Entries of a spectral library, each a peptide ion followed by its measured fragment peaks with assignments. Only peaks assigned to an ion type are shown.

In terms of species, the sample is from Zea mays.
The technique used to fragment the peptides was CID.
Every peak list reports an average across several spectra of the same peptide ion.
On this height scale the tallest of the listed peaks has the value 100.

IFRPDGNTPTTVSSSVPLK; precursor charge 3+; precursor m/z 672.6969
357.241 15 y3+
401.199 15 internal-TPTT
417.254 10 b3+
486.252 6 internal-PTTVS
490.741 12 b9-H2O++
499.745 6 b9++
549.310 22 y11-H2O++
558.310 41 y11++
591.792 29 b11-H2O++
600.796 11 b11++
608.834 7 y12++
630.377 26 y6+
641.321 16 b12-H2O++
650.326 10 b12++
666.683 29 precursor-H2O+++
667.013 43 precursor-NH3+++
667.356 10 precursor-NH3+++ iso1
685.337 9 b13-NH3++
717.402 100 y7+
771.868 6 b15-H2O++
800.393 38 b7+
816.469 34 y8+
873.441 15 a8+
883.425 11 b8-H2O+
901.435 74 b8+
917.517 42 y9+
1018.568 19 y10+
1099.538 5 b10+
1115.614 18 y11+
1116.617 18 y11+ iso1
1182.575 9 b11-H2O+
1200.584 8 b11+
Confidence: very strong

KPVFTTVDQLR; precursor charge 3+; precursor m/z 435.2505
271.174 11 y2-NH3+
288.198 8 y2+
307.209 10 b3-H2O+
357.167 5 internal-DQL
416.261 15 y3+
445.237 9 internal-PVFT
472.287 9 b4+
531.284 100 y4+
555.319 30 b5-H2O+
556.330 4 b5-H2O+ iso1
573.331 15 b5+
630.349 33 y5+
656.367 34 b6-H2O+
657.355 7 b6-NH3+
674.376 10 b6+
731.390 12 y6+
888.470 5 b8+
979.507 9 y8+
Confidence: very strong